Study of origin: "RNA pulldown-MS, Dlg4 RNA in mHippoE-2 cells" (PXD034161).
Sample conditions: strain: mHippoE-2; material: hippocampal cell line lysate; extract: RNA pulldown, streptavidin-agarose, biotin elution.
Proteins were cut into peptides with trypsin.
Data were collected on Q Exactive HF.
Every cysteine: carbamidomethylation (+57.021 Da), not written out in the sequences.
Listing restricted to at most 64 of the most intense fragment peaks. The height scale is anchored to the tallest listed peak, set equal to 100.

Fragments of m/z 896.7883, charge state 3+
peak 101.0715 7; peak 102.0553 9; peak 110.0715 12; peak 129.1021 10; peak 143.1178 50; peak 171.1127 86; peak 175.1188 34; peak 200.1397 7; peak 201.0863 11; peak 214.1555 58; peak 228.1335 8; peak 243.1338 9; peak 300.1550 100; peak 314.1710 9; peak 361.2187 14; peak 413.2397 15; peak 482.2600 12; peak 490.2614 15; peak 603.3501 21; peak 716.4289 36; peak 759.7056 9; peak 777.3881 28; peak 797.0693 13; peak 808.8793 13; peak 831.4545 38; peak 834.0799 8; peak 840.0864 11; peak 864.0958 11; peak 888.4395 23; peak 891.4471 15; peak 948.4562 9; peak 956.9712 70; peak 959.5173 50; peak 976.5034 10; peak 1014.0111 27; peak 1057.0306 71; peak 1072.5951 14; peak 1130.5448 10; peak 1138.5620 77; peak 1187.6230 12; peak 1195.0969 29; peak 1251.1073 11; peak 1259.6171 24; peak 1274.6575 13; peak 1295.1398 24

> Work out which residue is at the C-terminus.
Arginine (R).

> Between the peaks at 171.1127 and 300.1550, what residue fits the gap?
The residue mass of glutamate (E) is 129.0426, which matches the gap of 129.0423.

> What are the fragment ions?
101.0715  imm. Q
102.0553  imm. E
110.0715  imm. H
143.1178  a2
171.1127  b2
175.1188  y1
201.0863  internal AE
243.1338  internal EL
300.1550  b3
314.1710  internal AEL
361.2187  y3
413.2397  b4
490.2614  y4
603.3501  y5
716.4289  y6
797.0693  y21³⁺
808.8793  b15²⁺
831.4545  y7
840.0864  y22³⁺
888.4395  y16²⁺
948.4562  y17-NH3²⁺
956.9712  y17²⁺
959.5173  y8
1057.0306  y19²⁺
1072.5951  y9
1138.5620  y20²⁺
1187.6230  y10
1195.0969  y21²⁺
1251.1073  y22-NH3²⁺
1259.6171  y22²⁺
1274.6575  y11
1295.1398  y23²⁺

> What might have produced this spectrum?
VAELYSIHNSGDKSDIQDLLESVR (confidence 99%)